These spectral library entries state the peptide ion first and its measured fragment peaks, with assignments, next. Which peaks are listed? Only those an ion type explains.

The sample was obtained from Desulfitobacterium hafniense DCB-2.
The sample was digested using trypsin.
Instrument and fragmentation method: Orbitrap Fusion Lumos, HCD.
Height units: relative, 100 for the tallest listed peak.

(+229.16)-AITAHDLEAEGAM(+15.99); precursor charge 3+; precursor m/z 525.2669
```text
419.738=100 (b6²⁺)
166.055=52 (y1)
586.380=37 (b4)
540.802=25 (b8²⁺)
110.072=25 (imm H)
476.280=17 (b7²⁺)
515.343=16 (b3)
362.224=13 (b5²⁺)
173.094=12 (y2-CH4SO)
230.172=11 (whole tag)
576.822=9 (b9²⁺+i)
576.320=9 (b9²⁺)
414.295=7 (b2)
838.467=7 (b6)
253.095=7 (int. HD)
237.092=7 (y2)
201.125=5 (int. DL-CO)
301.210=5 (b1)
568.370=5 (b4-H2O)
230.115=5 (y3-CH4SO)
102.056=4 (imm E)
558.385=4 (a4)
723.439=4 (b5)
497.332=4 (b3-H2O)
187.073=3 (int. EG)
229.120=3 (int. DL)
324.133=2 (int. AHD)
695.446=2 (a5)
258.111=2 (int. AEG)
201.089=2 (int. EA)
669.353=2 (b11²⁺)
531.797=2 (b8-H2O²⁺)
```
Conf.: very strong, 99%